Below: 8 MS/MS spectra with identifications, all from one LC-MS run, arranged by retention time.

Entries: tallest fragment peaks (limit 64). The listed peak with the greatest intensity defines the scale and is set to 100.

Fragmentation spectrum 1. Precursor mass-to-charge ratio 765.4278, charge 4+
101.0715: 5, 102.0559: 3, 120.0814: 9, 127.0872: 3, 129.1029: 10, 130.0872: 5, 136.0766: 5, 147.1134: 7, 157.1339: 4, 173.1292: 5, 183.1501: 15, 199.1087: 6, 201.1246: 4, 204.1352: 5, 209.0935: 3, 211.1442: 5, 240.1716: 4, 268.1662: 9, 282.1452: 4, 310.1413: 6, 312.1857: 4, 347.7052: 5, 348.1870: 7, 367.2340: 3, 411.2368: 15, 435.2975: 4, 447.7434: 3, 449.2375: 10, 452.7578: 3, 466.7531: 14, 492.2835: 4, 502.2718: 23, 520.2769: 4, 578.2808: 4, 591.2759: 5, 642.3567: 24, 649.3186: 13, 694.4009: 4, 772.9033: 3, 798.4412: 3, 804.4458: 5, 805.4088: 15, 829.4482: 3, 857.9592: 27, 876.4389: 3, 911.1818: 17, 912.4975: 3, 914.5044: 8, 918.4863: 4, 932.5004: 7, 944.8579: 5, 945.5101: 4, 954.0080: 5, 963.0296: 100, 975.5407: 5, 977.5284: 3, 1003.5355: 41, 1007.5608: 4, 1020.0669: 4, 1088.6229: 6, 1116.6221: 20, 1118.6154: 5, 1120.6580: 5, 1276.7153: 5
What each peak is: 101.07 [Imm-Q]; 102.06 [a1]; 129.10 [y1-H2O]; 130.09 [y1-NH3]; 147.11 [y1]; 183.15 [int(PI-CO)]; 199.11 [a2]; 204.14 [y2]; 209.09 [b2-H2O]; 211.14 [int(PI)]; 268.17 [int(PIG)]; 310.14 [b3-H2O]; 348.19 [y4]; 449.24 [y5]; 466.75 [b8-H2O^2+]; 502.27 [b9-H2O^2+]; 520.28 [b5-H2O]; 578.28 [y6]; 642.36 [y19^3+]; 649.32 [y7]; 694.40 [int(PIQRQA)]; 772.90 [y15^2+]; 798.44 [y23^3+]; 804.45 [b7-H2O]; 805.41 [y9]; 829.45 [y16^2+]; 857.96 [y17^2+]; 911.18 [y26^3+]; 914.50 [y18^2+]; 918.49 [y10]; 932.50 [b8-H2O]; 944.86 [y27^3+]; 963.03 [y19^2+]; 1003.54 [b9-H2O]; 1116.62 [b10-H2O]
Potential peptides: {"EPTPIQRQAIPIGLQNRDIIGVAETGSGK": "confident"}
Mass error: +8.2 ppm
Measured neutral mass: 3057.682 Da
Stretches of unproven order: E1-P2, P4-Q6, R7-I10, Q15-I19, G21-V22, G26-S27

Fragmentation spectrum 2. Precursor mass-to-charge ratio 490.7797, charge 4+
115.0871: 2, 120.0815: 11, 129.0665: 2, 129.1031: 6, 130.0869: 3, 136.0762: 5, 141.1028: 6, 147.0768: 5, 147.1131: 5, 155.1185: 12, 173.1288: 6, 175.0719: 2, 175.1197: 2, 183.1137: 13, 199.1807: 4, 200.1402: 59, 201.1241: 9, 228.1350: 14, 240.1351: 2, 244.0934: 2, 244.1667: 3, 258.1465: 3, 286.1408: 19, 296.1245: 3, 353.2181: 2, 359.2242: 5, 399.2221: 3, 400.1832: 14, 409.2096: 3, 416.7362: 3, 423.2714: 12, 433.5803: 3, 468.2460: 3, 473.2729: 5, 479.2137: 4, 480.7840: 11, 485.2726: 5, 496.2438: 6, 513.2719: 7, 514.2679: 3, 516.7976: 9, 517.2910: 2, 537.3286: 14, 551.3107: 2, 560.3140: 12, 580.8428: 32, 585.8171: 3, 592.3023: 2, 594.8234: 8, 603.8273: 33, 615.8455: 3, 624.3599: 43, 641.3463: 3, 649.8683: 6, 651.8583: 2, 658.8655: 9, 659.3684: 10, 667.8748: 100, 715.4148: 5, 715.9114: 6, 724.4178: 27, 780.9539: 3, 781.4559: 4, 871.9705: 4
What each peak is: 129.10 [y1-H2O]; 130.09 [y1-NH3]; 147.08 [int(SS-CO)]; 147.11 [y1]; 173.13 [int(LS-CO)]; 175.07 [int(SS)]; 183.11 [int(LS-H2O)]; 200.14 [a2]; 201.12 [int(LS)]; 228.14 [b2]; 286.14 [int(IGD)]; 399.22 [int(IGDL)]; 400.18 [b4]; 423.27 [y7^2+]; 480.78 [y8^2+]; 485.27 [a5]; 496.24 [b5-NH3]; 513.27 [b5]; 537.33 [y9^2+]; 580.84 [y10^2+]; 615.85 [y11-NH3^2+]; 624.36 [y11^2+]; 658.87 [y12-H2O^2+]; 659.37 [y12-NH3^2+]; 667.87 [y12^2+]; 715.41 [y13-H2O^2+]; 715.91 [y13-NH3^2+]; 724.42 [y13^2+]; 780.95 [y14^2+]; 781.46 [y14^2+ isotope]
Potential peptides: {"NIGDLLSSSIDRTATLRK": "confident"}
Mass error: +7.5 ppm
Measured neutral mass: 1959.090 Da
Stretches of unproven order: N1-I2, G3-D4, R12-R17

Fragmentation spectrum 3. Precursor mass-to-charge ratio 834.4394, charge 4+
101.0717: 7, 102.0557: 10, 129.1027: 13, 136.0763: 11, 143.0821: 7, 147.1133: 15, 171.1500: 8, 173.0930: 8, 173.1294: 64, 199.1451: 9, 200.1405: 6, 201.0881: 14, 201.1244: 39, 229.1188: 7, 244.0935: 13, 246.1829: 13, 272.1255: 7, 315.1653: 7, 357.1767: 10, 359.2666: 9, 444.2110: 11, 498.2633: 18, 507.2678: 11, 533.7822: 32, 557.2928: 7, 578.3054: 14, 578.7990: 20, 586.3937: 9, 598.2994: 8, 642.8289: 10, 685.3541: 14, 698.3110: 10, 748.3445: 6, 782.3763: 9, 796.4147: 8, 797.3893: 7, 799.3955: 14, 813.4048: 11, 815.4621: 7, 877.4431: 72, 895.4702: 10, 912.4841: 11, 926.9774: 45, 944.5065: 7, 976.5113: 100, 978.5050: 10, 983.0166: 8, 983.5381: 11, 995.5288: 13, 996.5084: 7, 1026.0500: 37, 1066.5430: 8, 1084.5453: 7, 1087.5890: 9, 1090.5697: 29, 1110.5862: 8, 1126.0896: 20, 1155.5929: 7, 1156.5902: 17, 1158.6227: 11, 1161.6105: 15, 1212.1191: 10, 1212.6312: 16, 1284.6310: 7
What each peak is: 101.07 [Imm-Q]; 102.06 [Imm-E]; 129.10 [y1-H2O]; 143.08 [int(AA)]; 147.11 [y1]; 171.15 [int(VV-CO)]; 173.09 [int(TA)]; 173.13 [a2]; 199.15 [int(VV)]; 201.09 [int(AE)]; 201.12 [b2]; 229.12 [int(EV)]; 244.09 [int(NE)]; 246.18 [y2]; 272.13 [int(AAE)]; 315.17 [b3]; 357.18 [int(NEL)]; 359.27 [y3]; 444.21 [b4]; 557.29 [b5]; 578.80 [y10^2+]; 586.39 [y5]; 598.30 [int(PRDQT)]; 685.35 [b6]; 782.38 [b7-NH3]; 799.40 [b7]; 815.46 [y7]; 877.44 [y15^2+]; 912.48 [b8]; 926.98 [y16^2+]; 944.51 [y8]; 976.51 [y17^2+]; 995.53 [b9-H2O]; 996.51 [b9-NH3]; 1026.05 [y18^2+]; 1066.54 [b10-H2O]; 1090.57 [y19^2+]; 1126.09 [y20^2+]; 1155.59 [b11]; 1156.59 [y10]; 1161.61 [y21^2+]; 1212.12 [y22^2+]; 1212.63 [y22^2+ isotope]; 1284.63 [b12]
Potential peptides: {"TVNELQNLTAAEVVVPRDQTPDENDQVIVK": "confident"}
Mass error: +7.0 ppm
Measured neutral mass: 3333.728 Da
Stretches of unproven order: T1-V2, P16-T20, P21-D22, N24-D25, Q26-V27

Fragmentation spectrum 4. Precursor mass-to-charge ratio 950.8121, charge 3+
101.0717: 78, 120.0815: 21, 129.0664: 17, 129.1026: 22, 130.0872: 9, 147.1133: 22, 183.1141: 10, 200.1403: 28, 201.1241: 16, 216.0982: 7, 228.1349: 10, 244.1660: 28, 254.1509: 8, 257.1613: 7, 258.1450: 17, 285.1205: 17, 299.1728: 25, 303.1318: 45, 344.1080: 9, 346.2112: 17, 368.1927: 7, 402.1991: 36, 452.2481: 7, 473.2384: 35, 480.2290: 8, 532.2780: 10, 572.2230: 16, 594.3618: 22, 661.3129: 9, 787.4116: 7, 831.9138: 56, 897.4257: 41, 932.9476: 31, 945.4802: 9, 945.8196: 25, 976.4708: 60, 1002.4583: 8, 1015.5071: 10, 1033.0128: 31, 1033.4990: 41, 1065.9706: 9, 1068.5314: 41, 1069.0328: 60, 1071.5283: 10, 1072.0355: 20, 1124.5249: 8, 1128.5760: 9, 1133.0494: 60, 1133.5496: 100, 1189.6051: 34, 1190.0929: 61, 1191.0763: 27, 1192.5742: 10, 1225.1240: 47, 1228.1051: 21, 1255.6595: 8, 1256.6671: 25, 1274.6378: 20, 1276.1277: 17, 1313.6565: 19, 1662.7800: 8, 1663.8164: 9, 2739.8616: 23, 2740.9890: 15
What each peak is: 101.07 [Imm-Q]; 120.08 [Imm-F]; 129.10 [y1-H2O]; 130.09 [y1-NH3]; 147.11 [y1]; 183.11 [int(LS-H2O)]; 200.14 [int(QV-CO)]; 201.12 [int(LS)]; 216.10 [int(SQ)]; 228.13 [int(QV)]; 257.16 [y2-H2O]; 258.15 [y2-NH3]; 285.12 [b3-H2O]; 299.17 [int(QVA)]; 303.13 [b3]; 346.21 [y3]; 402.20 [b4]; 473.24 [b5]; 532.28 [y5]; 661.31 [y6]; 831.91 [y15^2+]; 897.43 [y16^2+]; 932.95 [y17^2+]; 976.47 [y18^2+]; 1033.01 [y19^2+]; 1068.53 [y20^2+]; 1069.03 [y20^2+ isotope]; 1124.52 [y21-NH3^2+]; 1133.05 [y21^2+]; 1133.55 [y21^2+ isotope]; 1189.61 [y22^2+]; 1225.12 [y23^2+]; 1274.64 [y24^2+]
Potential peptides: {"SSQVAIEALSAMPTVRSFANEEGEAQK": "confident"}
Mass error: +9.8 ppm
Measured neutral mass: 2849.414 Da
Stretches of unproven order: S1-Q3, P13-E21, G23-E24, A25-Q26

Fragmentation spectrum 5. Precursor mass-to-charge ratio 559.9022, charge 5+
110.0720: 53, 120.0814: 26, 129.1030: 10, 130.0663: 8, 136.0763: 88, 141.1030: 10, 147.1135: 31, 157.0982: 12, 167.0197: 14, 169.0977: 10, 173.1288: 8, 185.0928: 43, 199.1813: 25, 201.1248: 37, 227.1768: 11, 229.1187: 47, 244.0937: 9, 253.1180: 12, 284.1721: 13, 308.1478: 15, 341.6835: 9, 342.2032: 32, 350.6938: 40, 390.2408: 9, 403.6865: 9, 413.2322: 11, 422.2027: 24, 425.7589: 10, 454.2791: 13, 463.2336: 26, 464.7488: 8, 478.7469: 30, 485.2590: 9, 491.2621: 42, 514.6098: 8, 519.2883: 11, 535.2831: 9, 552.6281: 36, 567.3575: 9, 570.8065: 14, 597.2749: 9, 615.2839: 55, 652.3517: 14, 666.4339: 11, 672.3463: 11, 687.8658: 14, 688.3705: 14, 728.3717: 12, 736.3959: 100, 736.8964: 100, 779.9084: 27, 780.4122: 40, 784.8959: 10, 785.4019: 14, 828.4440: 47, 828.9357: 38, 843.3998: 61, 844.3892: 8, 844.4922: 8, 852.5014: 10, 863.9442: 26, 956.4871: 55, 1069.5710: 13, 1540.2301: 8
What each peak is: 110.07 [Imm-H]; 129.10 [y1-H2O]; 141.10 [int(AP-CO)]; 147.11 [y1]; 157.10 [int(PS-CO)]; 169.10 [int(AP)]; 185.09 [int(PS)]; 199.18 [int(LI-CO)]; 201.12 [int(LD-CO)]; 227.18 [int(LI)]; 229.12 [int(LD)]; 244.09 [b2]; 284.17 [y2]; 308.15 [b5^2+]; 342.20 [int(LDL)]; 422.20 [b7^2+]; 454.28 [y4]; 478.75 [b8^2+]; 491.26 [y13^3+]; 535.28 [b9^2+]; 552.63 [y15^3+]; 567.36 [y5]; 570.81 [b10^2+]; 597.27 [b5-H2O]; 615.28 [b5]; 652.35 [y11^2+]; 666.43 [y6]; 687.87 [y12^2+]; 688.37 [y12^2+ isotope]; 728.37 [b6]; 736.40 [y13^2+]; 736.90 [y13^2+ isotope]; 779.91 [y14^2+]; 780.41 [y14^2+ isotope]; 828.44 [y15^2+]; 843.40 [b7]; 852.50 [y7]; 863.94 [y16^2+]; 956.49 [b8]; 1069.57 [b9]
Potential peptides: {"DQRNTLDLIAPSPADAQHWVLGLHK": "confident"}
Mass error: +8.3 ppm
Measured neutral mass: 2794.475 Da
Stretches of unproven order: D1-Q2, R3-T5, D15-H18, G22-L23

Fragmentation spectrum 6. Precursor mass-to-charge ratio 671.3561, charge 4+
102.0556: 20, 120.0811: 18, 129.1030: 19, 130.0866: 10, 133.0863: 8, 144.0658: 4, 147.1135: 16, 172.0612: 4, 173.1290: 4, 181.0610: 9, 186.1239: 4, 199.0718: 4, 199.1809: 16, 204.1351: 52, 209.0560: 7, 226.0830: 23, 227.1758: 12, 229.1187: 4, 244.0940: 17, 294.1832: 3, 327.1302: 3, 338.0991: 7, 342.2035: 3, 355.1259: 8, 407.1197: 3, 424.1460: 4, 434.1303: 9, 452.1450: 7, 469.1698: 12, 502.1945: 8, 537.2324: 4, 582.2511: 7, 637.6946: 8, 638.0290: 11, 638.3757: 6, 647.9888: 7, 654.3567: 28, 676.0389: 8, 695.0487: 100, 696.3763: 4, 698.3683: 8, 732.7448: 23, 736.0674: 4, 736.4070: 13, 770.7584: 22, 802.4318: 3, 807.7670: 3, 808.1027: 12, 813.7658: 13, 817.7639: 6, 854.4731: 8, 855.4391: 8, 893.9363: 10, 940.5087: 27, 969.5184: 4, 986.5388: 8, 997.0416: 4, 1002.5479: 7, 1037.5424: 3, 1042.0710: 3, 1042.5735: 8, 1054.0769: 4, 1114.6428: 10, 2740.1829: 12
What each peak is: 102.06 [a1]; 129.10 [y1-H2O]; 130.09 [y1-NH3]; 147.11 [y1]; 186.12 [y2-H2O]; 204.14 [y2]; 226.08 [b2-H2O]; 229.12 [int(ID)]; 244.09 [b2]; 355.13 [b3-H2O]; 469.17 [b4-H2O]; 582.25 [b5-H2O]; 637.69 [y16^3+]; 638.03 [y16^3+ isotope]; 676.04 [y17^3+]; 695.05 [y18^3+]; 732.74 [y19^3+]; 770.76 [y20^3+]; 813.77 [y21^3+]; 1042.07 [y18^2+]; 1042.57 [y18^2+ isotope]
Potential peptides: {"ENENIGDQLRQLQIQVRESIDGK": "fairly confident"}
Mass error: +8.2 ppm
Measured neutral mass: 2681.395 Da
Stretches of unproven order: E1-N2, Q8-D21

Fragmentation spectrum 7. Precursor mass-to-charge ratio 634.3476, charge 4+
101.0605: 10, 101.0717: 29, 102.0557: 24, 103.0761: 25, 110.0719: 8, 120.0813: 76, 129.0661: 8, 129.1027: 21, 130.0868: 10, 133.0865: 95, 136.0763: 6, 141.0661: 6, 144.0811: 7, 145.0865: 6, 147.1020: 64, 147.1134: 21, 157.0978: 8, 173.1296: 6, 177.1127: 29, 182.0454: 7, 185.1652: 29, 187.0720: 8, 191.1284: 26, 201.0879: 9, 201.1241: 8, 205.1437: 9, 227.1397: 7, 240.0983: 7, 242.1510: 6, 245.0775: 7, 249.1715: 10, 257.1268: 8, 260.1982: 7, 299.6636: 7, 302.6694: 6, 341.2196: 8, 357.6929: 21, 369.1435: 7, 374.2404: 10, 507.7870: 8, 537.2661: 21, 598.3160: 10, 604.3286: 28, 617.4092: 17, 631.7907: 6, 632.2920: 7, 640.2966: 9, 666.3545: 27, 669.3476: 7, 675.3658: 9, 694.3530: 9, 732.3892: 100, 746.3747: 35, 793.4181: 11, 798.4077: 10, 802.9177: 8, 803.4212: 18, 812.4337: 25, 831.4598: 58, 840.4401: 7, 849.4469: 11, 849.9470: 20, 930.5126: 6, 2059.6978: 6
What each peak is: 101.07 [Imm-Q]; 102.06 [Imm-E]; 110.07 [Imm-H]; 129.10 [y1-H2O]; 130.09 [y1-NH3]; 147.11 [y1]; 185.17 [a2]; 260.20 [y2]; 302.67 [y5^2+]; 341.22 [b3]; 357.69 [y7-H2O^2+]; 374.24 [y3]; 598.32 [b5]; 604.33 [y5]; 669.35 [b6]; 675.37 [y6]; 732.39 [y7]; 746.37 [b13^2+]; 798.41 [b7]; 802.92 [b14^2+]; 803.42 [y15-H2O^2+]; 812.43 [y15^2+]; 831.46 [y8]; 930.51 [y9]
Potential peptides: {"VLQQEAEIDSIHQLVVGATENIK": "confident"}
Mass error: +8.9 ppm
Measured neutral mass: 2533.361 Da
Stretches of unproven order: V1-Q3, Q4-E5, D9-Q13, T19-E20

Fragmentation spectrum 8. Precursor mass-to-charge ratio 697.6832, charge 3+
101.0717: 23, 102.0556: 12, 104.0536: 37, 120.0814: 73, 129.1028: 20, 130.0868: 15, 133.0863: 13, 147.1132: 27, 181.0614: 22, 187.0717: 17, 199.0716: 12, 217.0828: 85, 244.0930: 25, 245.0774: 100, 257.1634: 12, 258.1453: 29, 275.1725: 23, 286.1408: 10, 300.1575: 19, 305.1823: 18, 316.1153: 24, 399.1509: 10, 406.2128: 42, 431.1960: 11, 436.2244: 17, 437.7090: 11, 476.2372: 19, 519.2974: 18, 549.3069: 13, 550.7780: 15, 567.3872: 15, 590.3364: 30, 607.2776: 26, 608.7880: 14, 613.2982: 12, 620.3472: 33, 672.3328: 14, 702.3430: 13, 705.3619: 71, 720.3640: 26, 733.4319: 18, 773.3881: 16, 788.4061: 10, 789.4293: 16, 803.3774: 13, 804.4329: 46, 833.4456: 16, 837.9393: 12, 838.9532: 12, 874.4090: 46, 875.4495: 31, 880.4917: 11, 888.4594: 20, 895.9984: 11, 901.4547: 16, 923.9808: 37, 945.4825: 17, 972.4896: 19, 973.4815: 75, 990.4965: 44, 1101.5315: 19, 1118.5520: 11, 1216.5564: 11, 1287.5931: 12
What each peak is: 101.07 [Imm-Q]; 102.06 [Imm-E]; 104.05 [Imm-M]; 129.10 [y1-H2O]; 130.09 [y1-NH3]; 147.11 [y1]; 187.07 [int(DA)]; 217.08 [a2]; 244.09 [int(QD)]; 245.08 [b2]; 257.16 [y2-H2O]; 258.15 [y2-NH3]; 275.17 [y2]; 286.14 [int(DAV)]; 300.16 [int(DAL)]; 316.12 [b3]; 399.15 [b4-H2O]; 406.21 [y3]; 431.20 [int(DALM)]; 437.71 [b8^2+]; 519.30 [y4]; 550.78 [y10-H2O^2+]; 590.34 [y5]; 608.79 [b11^2+]; 672.33 [b6]; 705.36 [y6]; 788.41 [y14^2+]; 803.38 [b7]; 804.43 [y7]; 837.94 [y15^2+]; 874.41 [b8]; 888.46 [y16^2+]; 923.98 [y17^2+]; 945.48 [a9]; 972.49 [y9-H2O]; 973.48 [b9]; 990.50 [y9]; 1101.53 [b10]; 1118.55 [y10]; 1216.56 [b11]; 1287.59 [b12]
Potential peptides: {"DEATVRMAVQDAVDALMQK": "confident"}
Mass error: +6.8 ppm
Measured neutral mass: 2090.028 Da
Stretches of unproven order: D1-E2

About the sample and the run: Sample origin: Homo sapiens. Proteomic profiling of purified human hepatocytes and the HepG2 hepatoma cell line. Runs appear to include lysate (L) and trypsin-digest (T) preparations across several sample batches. Conditions of this sample: method: Q Exactive, LC-MS/MS. Peptides were generated by digestion with trypsin. Fragmentation = HCD.